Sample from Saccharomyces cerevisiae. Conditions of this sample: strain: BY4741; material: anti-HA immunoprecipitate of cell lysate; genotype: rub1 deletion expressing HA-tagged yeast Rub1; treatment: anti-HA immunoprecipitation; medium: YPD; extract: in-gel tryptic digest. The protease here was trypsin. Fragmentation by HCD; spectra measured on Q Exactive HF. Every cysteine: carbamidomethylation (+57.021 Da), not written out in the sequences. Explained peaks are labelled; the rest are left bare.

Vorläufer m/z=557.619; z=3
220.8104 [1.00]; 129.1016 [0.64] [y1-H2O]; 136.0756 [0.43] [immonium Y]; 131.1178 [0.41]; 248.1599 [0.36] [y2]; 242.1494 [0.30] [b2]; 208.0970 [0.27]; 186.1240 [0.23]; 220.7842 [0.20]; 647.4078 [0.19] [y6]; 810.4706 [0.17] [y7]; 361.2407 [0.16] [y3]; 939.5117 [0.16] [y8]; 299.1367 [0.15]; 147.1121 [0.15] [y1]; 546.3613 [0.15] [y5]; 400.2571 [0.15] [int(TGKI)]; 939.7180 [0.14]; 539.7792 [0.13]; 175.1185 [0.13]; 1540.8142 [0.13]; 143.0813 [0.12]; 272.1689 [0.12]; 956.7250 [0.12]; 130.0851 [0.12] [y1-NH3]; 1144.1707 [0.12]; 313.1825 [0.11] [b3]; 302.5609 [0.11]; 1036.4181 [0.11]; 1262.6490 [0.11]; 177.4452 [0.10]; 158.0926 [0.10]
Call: LQAANSM(+15.99)EYTGKITK (near certain, 99%)
Molecular formula: C71H119N19O25S
Theoretical neutral mass: 1669.8345 Da
Matched intensity: 45%
Bonds covered: 9 of 14
Protein's organism: Saccharomyces cerevisiae
Precursor neutral mass: 1669.835 Da
Order not fixed by the main ion series: L1-Q2, A4-M7, G11-K12